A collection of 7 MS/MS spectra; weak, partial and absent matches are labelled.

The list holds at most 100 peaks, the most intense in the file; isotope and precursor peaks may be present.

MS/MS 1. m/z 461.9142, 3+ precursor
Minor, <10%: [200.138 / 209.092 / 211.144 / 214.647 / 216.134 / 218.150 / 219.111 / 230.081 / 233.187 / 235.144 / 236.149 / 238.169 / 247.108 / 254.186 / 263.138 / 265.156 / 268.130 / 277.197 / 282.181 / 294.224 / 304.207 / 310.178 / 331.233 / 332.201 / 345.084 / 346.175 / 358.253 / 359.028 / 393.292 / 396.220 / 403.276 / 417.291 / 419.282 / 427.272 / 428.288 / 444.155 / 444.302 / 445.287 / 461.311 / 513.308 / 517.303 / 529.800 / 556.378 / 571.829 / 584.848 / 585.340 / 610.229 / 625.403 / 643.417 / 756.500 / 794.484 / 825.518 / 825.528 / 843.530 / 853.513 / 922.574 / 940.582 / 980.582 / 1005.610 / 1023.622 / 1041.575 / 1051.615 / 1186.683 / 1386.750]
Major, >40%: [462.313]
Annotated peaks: 200.14 y2-H2O, 211.14 internal PL, 214.65 y4++, 216.13 internal SK, 218.15 y2, 235.14 a2, 236.15 a2 isotope, 263.14 b2, 282.18 internal PLA, 331.23 y3, 345.08 internal YT[Phospho], 346.18 b3-H3PO4, 428.29 y4, 444.16 b3, 513.31 internal PSISK, 556.38 y5, 610.23 b5-H2O, 625.40 y6-H2O, 643.42 y6, 756.50 y7, 825.52 y8-H2O, 843.53 y8, 922.57 y9-H2O, 940.58 y9, 1023.62 y10-H3PO4, 1186.68 y11-H3PO4
Possible sequences: {"VYT[Phospho]PSISKPLAK": 0.98}
Share of listed intensity explained: 15%; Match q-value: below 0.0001

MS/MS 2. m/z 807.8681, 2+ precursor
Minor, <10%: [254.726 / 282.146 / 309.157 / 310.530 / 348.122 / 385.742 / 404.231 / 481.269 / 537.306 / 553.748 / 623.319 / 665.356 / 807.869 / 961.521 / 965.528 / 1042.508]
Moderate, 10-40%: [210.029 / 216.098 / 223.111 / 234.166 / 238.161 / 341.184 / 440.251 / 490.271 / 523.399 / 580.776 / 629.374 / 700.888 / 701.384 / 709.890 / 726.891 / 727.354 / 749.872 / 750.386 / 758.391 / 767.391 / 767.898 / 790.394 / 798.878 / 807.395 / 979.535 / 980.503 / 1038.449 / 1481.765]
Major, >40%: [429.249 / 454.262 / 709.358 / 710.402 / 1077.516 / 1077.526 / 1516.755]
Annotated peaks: 282.15 internal PPS, 404.23 y3, 440.25 b5-H3PO4, 490.27 y9-H3PO4++, 537.31 b6-H3PO4, 580.78 y10-H3PO4++, 629.37 y5, 709.36 y13-H3PO4++, 798.88 precursor-H2O++, 807.87 precursor++, 979.54 y9-H3PO4, 1077.52 y9
Possible sequences: {"VGSLT[Phospho]PPSS[Phospho]PKTQR": 0.75, "VGSLT[Phospho]PPS[Phospho]SPKTQR": 0.15}

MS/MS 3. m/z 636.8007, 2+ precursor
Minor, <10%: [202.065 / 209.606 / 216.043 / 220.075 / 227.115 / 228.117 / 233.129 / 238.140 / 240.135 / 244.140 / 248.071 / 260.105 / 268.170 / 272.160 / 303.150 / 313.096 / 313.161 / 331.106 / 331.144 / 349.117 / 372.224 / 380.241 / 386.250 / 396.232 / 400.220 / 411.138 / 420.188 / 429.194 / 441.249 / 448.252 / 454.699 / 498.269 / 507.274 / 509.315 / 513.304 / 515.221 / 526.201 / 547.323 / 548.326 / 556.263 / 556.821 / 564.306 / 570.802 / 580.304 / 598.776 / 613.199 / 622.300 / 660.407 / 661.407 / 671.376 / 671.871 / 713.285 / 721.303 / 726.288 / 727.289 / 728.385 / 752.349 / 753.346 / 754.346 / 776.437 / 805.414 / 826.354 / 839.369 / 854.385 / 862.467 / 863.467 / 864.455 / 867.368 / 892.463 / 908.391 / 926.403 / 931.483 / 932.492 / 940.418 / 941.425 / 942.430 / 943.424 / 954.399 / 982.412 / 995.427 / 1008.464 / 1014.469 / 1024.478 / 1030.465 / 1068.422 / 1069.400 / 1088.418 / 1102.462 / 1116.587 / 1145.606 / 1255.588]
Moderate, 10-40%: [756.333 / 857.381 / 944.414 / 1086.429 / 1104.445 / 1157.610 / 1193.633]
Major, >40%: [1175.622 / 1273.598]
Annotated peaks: 227.12 b2-NH3, 228.12 b2-NH3 isotope, 244.14 b2, 313.16 b3-H3PO4, 411.14 b3, 448.25 y4, 515.22 b5-H3PO4, 547.32 y5, 613.20 b5, 660.41 y6, 726.29 b6, 862.47 y8, 931.48 y9-H3PO4
Possible sequences: {"SRS[Phospho]SDIVSSVR": 0.80, "SRSS[Phospho]DIVSSVR": 0.05}

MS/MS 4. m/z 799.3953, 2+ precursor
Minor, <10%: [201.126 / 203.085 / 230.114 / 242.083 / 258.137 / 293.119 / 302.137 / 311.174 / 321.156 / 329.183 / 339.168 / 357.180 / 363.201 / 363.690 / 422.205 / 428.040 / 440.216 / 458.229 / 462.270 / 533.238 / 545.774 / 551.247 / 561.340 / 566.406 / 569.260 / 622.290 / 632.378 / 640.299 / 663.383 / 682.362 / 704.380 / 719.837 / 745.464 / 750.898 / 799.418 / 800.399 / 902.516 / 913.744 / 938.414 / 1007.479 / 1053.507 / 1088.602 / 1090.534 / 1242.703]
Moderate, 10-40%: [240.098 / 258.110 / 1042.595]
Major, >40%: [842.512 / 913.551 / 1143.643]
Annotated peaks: 201.13 internal TV, 258.11 b3-H3PO4, 302.14 internal TEA, 357.18 b4-H3PO4, 363.20 y3, 458.23 b5-H3PO4, 462.27 y4, 561.34 y5, 632.38 y6, 663.38 y13-H2O++, 745.46 y7, 842.51 y8, 913.55 y9, 1042.60 y10, 1143.64 y11, 1242.70 y12
Possible sequences: {"S[Phospho]STVTEAPIAVVTSR": 0.50, "SST[Phospho]VTEAPIAVVTSR": 0.25, "SS[Phospho]TVTEAPIAVVTSR": 0.25}

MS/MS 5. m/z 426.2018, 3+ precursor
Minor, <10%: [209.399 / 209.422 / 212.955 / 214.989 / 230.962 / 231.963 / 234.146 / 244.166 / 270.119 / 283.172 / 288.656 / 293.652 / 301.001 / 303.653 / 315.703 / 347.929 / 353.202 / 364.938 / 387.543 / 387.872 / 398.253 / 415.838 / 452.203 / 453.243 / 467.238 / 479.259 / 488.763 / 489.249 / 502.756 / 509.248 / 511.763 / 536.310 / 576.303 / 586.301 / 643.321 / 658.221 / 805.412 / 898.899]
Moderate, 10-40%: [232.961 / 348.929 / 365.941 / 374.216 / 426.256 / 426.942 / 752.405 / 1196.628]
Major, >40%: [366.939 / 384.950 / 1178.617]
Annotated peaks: 234.15 b4++, 293.65 y6++, 353.20 b3-NH3, 374.22 y4, 452.20 b8++, 467.24 b10-H3PO4++, 489.25 y5, 502.76 b11-H3PO4++, 536.31 b5-H3PO4, 586.30 y6, 643.32 y7, 805.41 b8-H3PO4
Possible sequences: {"GRRPS[Phospho]GPDGAAR": 0.90}
Share of listed intensity explained: 12%; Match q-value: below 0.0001

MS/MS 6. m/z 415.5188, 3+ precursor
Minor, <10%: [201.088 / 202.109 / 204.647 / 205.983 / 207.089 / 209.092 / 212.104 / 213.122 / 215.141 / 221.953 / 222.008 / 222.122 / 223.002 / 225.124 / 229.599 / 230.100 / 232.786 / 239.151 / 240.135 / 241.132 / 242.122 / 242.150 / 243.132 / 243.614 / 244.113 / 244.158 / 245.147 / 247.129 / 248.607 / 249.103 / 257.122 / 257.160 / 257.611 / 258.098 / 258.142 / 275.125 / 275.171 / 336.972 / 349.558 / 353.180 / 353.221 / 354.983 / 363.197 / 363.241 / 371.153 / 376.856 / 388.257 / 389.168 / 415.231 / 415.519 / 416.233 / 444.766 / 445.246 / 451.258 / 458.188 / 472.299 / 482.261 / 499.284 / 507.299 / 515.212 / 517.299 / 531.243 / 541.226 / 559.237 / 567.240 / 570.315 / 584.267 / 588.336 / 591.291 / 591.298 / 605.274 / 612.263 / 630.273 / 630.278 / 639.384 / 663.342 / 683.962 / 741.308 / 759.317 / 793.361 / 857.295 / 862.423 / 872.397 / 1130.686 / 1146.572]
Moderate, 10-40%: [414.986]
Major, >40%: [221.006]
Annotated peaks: 229.60 b4-H3PO4++, 230.10 b4-H3PO4++ isotope, 247.13 a2, 257.16 y2-H2O, 258.14 y2-NH3, 275.13 b2, 275.17 y2, 388.26 y3, 389.17 b3, 415.52 precursor+++, 458.19 b4-H3PO4, 499.28 y4-H2O, 517.30 y4, 559.24 b5-H3PO4, 588.34 y5, 630.27 b6-H3PO4, 759.32 b7-H3PO4, 857.30 b7, 872.40 b8-H3PO4
Possible sequences: {"HHNS[Phospho]TAELQK": 0.90, "HHNST[Phospho]AELQK": 0.05}
Share of listed intensity explained: 14%; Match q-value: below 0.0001

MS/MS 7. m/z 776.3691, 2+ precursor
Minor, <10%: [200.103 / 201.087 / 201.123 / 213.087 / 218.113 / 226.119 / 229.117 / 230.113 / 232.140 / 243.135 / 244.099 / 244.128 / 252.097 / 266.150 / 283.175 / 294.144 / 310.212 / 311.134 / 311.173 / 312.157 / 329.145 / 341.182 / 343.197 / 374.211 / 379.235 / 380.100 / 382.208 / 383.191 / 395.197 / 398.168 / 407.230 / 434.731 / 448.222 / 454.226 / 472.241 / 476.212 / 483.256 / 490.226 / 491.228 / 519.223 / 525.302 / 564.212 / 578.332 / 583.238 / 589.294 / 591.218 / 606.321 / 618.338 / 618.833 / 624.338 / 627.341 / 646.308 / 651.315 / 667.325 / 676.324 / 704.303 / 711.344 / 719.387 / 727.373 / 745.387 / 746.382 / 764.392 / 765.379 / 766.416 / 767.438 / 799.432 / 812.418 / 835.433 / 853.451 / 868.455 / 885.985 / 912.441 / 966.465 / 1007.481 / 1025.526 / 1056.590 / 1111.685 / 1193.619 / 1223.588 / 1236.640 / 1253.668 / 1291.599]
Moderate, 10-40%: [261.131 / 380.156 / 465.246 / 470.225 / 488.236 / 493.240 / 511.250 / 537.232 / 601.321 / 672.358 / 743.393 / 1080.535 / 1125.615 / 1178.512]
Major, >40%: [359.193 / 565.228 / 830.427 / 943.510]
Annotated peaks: 200.10 internal AQ, 201.09 b2, 201.12 internal IS, 213.09 internal PD, 230.11 internal SAA, 243.14 internal IE, 244.13 y2-H2O, 311.13 b3-H2O, 329.15 b3, 341.18 y3-H2O, 343.20 internal ISAA, 359.19 y3, 398.17 b4-H3PO4, 470.23 y4-H2O, 488.24 y4, 511.25 b5-H3PO4, 591.22 b5-H2O, 601.32 y5, 624.34 b6-H3PO4, 627.34 y12-H3PO4++, 667.33 y12-H2O++, 672.36 y6, 676.32 y12++, 704.30 b6-H2O, 727.37 precursor-H3PO4++, 743.39 y7, 812.42 y8-H2O, 830.43 y8, 853.45 b9-H3PO4, 943.51 y9, 1056.59 y10, 1125.62 y11-H3PO4, 1223.59 y11, 1253.67 y12-H3PO4
Possible sequences: {"EAQS[Phospho]LISAAIEPDK": 0.99}
Share of listed intensity explained: 54%; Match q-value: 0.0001

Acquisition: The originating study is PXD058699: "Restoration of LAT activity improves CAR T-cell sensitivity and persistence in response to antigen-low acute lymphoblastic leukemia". Organism of origin: Homo sapiens. The study asks why CD22BBz CAR T-cells respond poorly to antigen-low leukemia, using SILAC phosphoproteomics. CD22BBz CAR Jurkat cells were co-incubated for 15 minutes with NALM6 cells expressing wild-type or low CD22. Heavy and light CAR-Jurkat cells were mixed per replicate, with label-flip in two of four replicates. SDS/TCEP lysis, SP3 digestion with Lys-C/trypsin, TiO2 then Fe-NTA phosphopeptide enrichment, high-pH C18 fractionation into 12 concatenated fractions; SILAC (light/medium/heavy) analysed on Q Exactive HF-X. The digestion used trypsin. The peptides were measured on Q Exactive HF-X. Peaks come from MaxQuant's processed lists, in which most multiply charged fragments are given as 1+.